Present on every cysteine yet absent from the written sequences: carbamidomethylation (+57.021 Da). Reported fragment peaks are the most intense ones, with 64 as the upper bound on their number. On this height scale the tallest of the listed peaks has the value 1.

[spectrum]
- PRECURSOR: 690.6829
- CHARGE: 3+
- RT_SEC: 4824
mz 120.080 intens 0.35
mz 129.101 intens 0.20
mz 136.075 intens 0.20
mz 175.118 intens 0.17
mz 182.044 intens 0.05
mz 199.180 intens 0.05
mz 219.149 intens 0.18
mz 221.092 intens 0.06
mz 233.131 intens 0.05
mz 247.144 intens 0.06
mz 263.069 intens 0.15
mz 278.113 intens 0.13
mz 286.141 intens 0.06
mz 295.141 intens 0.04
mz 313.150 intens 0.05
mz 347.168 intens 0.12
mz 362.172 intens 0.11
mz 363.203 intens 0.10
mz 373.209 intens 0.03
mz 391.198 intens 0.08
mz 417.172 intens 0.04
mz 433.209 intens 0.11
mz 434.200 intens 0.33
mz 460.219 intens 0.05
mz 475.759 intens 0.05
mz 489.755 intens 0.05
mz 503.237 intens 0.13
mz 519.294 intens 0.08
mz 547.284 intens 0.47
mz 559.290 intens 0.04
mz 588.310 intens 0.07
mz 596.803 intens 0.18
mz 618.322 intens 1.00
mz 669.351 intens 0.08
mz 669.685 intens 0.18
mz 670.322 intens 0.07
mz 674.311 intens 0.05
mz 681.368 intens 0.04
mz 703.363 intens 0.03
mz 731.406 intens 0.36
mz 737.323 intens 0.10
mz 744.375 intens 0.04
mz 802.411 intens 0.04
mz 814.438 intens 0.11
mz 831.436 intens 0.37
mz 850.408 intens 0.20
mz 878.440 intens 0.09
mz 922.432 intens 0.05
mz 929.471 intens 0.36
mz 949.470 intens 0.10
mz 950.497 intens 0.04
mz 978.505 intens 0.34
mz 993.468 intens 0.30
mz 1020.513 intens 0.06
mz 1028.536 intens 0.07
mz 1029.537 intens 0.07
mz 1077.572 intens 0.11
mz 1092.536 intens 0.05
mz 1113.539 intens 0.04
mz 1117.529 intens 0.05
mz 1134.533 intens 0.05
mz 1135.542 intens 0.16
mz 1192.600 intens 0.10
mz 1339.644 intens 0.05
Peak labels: 175.118 -> y(1) +R, 347.168 -> y(3) +GD, 434.200 -> y(4) +S, 547.284 -> y(5) +L, 618.322 -> y(6) +A, 731.406 -> y(7) +I, 878.440 -> y(8) +M(ox), 993.468 -> y(9) +D, 1092.536 -> y(10) +V, 221.092 -> b(2) +YG, 278.113 -> b(3) +G, 391.198 -> b(4) +L, 519.294 -> b(5) +K, 831.436 -> b(8) +PSQ, 978.505 -> b(9) +F, 489.755 -> b(9)²⁺, 1077.572 -> b(10) +V, 1192.600 -> b(11) +D, 596.803 -> b(11)²⁺, 1339.644 -> b(12) +M(ox), 670.322 -> b(12)²⁺, 417.172 -> y(4)-NH3, 814.438 -> y(8)-CH4SO, 929.471 -> y(9)-CH4SO, 1028.536 -> y(10)-CH4SO, 363.203 -> a(4), 669.351 -> p-CH4SO³⁺, 219.149 -> FV-CO internal, 247.144 -> FV internal, 263.069 -> DM(ox) internal, 295.141 -> PSQ-H2O internal, 313.150 -> PSQ internal, 362.172 -> FVD internal, 460.219 -> PSQF internal, 559.290 -> PSQFV internal, 674.311 -> PSQFVD internal, 120.080 -> imm F, 136.075 -> imm Y, 669.685 -> p-CH4SO³⁺ isotope, 1029.537 -> y(10)-CH4SO isotope
Best hit: YGGLKPSQFVDM(ox)IALSGDR, 99%
Modified residues: oxidation on M12
Chemical formula: C91H144N24O29S
Error: +0.8 ppm
Cleavages seen: 14 of 18
Protein's organism: Pisum sativum
Neutral mass: 2069.027 Da

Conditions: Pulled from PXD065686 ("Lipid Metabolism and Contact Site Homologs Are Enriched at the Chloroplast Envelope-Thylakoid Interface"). organism=Lathyrus oleraceus. Sample details: material: chloroplast membrane fraction; extract: sucrose gradient membrane fraction, in-gel tryptic digest. Proteolysis: trypsin. MS/MS acquired on Orbitrap Eclipse.